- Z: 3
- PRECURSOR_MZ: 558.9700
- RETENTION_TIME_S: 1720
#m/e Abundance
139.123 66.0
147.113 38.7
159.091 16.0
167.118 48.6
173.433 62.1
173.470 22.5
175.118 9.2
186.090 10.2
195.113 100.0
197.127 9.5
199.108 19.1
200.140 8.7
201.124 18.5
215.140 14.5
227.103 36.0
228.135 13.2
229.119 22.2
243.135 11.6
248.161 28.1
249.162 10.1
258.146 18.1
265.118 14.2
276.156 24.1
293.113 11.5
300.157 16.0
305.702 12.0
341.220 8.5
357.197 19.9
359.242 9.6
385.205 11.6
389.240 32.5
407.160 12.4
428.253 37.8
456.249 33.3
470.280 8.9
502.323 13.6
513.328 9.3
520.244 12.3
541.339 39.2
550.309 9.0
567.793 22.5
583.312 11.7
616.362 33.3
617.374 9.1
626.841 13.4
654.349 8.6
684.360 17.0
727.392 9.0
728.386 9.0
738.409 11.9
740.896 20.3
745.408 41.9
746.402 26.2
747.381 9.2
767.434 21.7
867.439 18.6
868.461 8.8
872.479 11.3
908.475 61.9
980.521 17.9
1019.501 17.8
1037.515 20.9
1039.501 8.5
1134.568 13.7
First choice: IKDLAPEYENLLEK (favoured, 80%); IKDLAPEYENLIEK (outside chance, 15%)
The sequence fits with Ile and with Leu.
Ion assignments for the first candidate:
  147.113 y1
  276.156 y2
  389.240 y3
  502.323 y4
  616.362 y5
  745.408 y6
  908.475 y7
  1037.515 y8
  1134.568 y9
  567.793 y9++
  541.339 b5
  767.434 b7
  258.146 y2-H2O
  727.392 y6-H2O
  728.386 y6-NH3
  1019.501 y8-H2O
  300.157 internal DLA
  341.220 internal NLL
  428.253 internal KDLA
  520.244 internal YENL

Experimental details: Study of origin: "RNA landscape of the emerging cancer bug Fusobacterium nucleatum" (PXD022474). The origin of the sample is Fusobacterium nucleatum subsp. nucleatum ATCC 23726. Digestion was done with trypsin. Instrument used: Orbitrap Fusion. Fragmentation used: HCD.